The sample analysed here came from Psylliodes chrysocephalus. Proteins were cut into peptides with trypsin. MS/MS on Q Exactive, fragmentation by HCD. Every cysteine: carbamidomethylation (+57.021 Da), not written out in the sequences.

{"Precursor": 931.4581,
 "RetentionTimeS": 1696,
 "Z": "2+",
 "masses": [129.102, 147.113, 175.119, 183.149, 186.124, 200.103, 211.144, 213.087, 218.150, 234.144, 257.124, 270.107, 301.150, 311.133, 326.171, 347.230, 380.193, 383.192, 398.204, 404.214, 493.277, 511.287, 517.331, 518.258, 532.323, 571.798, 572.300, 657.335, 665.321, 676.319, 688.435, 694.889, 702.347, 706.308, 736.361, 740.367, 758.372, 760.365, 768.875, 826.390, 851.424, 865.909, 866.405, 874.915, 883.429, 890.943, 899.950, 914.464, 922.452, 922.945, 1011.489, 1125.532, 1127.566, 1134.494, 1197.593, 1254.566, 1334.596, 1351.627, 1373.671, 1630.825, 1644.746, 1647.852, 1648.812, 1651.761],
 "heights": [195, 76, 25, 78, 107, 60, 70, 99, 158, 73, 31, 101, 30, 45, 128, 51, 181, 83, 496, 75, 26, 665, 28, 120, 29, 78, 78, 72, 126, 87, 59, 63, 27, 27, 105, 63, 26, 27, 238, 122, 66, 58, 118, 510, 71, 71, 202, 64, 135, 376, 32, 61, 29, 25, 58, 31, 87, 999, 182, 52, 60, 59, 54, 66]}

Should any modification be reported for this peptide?
Modifications to report: none.

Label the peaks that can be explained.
{"y1 +K": 147.113, "y2 +A": 218.150, "y4 +GE": 404.214, "y5 +N": 518.258, "y6 +F": 665.321, "y7 +A": 736.361, "y8 +F": 883.429, "y9 +Q": 1011.489, "y10 +N": 1125.532, "y11 +E": 1254.566, "y12 +P": 1351.627, "y12++": 676.319, "y13++ +K": 740.367, "y14++ +G": 768.875, "y15 +D": 1651.761, "y15++": 826.390, "y16++ +P": 874.915, "b2 +IP": 211.144, "b3 +D": 326.171, "b4 +G": 383.192, "b5 +K": 511.287, "b8 +PEN": 851.424, "b11 +QFA": 1197.593, "b14++ +FNG": 758.372, "y1-H2O": 129.102, "y8-NH3": 866.405, "y12-NH3": 1334.596, "y14-NH3++": 760.365, "y16-H2O++": 865.909, "b5-H2O": 493.277, "a2": 183.149, "prec-H2O++": 922.452, "prec-NH3++": 922.945, "internal-GK": 186.124, "internal-PD": 213.087, "internal-PDG": 270.107, "internal-DGK": 301.150, "internal-PDGK": 398.204}

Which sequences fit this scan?
IPDGKPENQFAFNGEAK
Match confidence: 99%
Alternative assignments: none in contention

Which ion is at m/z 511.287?
The peak at m/z 511.287 comes from b5, that is, the first 5 residues (IPDGK), charge 1+.

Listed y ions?
y1, y2, y4, y5, y6, y7, y8, y9, y10, y11, y12, y13, y14, y15 and y16.